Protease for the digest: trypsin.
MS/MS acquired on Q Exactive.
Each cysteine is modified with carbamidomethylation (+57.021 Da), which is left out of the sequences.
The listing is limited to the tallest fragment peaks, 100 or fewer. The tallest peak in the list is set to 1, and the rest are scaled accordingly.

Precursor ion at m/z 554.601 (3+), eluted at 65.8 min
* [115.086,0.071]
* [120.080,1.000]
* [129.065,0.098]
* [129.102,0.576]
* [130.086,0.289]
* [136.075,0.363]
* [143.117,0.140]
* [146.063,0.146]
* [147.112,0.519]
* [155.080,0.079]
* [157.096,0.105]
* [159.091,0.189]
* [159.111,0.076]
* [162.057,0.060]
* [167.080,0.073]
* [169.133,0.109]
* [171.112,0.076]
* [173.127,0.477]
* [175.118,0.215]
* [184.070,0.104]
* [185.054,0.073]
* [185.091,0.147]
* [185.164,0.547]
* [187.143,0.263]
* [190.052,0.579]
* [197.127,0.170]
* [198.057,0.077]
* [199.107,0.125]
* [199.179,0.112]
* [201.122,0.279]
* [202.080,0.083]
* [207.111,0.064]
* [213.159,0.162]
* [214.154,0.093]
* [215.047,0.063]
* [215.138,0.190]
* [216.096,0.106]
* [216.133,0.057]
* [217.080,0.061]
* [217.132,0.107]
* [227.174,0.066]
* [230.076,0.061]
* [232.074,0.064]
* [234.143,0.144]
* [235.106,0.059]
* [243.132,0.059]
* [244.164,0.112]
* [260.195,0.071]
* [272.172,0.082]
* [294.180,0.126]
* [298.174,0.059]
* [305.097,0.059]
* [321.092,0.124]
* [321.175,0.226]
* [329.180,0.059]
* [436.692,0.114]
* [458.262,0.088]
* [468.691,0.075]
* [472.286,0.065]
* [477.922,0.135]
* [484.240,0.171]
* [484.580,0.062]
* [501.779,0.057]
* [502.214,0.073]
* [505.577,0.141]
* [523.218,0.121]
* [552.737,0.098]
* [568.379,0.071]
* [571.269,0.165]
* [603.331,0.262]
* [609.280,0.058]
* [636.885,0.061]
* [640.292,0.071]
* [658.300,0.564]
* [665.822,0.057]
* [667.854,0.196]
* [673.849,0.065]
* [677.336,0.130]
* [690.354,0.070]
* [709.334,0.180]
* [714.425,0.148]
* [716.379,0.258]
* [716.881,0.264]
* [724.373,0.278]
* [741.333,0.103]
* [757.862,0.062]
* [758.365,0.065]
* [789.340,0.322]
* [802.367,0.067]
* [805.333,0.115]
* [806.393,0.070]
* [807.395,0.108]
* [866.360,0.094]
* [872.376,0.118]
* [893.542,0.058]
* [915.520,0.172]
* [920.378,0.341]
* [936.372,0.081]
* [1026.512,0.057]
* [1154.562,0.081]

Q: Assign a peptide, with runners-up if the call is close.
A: FPSLLTHNENM(ox)NTK (very strong)

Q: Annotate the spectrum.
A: immonium F (120.080); y1-H2O (129.102); y1-NH3 (130.086); y1 (147.112); a2 (217.132); y8 2+ (502.214); y13 3+ (505.577); y9 2+ (552.737); y10 2+ (609.280); y11 2+ (665.822); y12-CH4SO 2+ (677.336); y12 2+ (709.334); y13 2+ (757.862); y13 2+ 13C (758.365); y7-CH4SO (802.367); y7 (866.360)